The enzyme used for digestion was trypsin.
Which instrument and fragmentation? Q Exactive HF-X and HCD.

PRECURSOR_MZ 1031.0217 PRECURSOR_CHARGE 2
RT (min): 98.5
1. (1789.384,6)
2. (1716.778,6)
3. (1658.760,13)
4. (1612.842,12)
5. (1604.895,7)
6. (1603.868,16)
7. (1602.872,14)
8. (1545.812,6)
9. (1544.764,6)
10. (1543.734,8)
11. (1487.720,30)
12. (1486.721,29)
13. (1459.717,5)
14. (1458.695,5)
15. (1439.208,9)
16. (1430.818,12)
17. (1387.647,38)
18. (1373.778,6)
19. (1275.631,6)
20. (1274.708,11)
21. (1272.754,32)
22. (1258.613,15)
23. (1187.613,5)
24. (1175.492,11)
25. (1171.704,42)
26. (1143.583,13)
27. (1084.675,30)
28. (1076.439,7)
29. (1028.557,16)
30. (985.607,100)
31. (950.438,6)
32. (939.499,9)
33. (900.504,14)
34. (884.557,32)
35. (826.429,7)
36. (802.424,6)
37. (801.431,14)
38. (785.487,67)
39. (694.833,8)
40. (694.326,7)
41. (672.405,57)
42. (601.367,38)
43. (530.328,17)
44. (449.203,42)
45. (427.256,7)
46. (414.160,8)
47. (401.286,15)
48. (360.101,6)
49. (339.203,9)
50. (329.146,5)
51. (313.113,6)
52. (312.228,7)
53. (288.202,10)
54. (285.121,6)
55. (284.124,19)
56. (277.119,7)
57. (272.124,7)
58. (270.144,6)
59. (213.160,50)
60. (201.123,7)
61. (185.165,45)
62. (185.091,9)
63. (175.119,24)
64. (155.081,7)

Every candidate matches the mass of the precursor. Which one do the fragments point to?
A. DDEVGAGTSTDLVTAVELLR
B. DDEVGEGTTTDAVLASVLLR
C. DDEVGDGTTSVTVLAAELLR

Choice C (DDEVGDGTTSVTVLAAELLR). In terms of matched b and y ions, the counts are 6 for A, 5 for B and 16 for C.

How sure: very strong, 99%
Fragment assignments:
y1: 175.119
int(VL-CO): 185.165
int(VT): 201.123
int(VL): 213.160
int(VGD): 272.124
y2: 288.202
int(VGDG): 329.146
b3: 360.101
y3: 401.286
int(AELL): 427.256
y4: 530.328
y5: 601.367
y6: 672.405
y7: 785.487
y8: 884.557
y9: 985.607
b11: 1076.439
y10: 1084.675
y11: 1171.704
y12: 1272.754
y14: 1430.818
y16: 1602.872
y16 M+1: 1603.868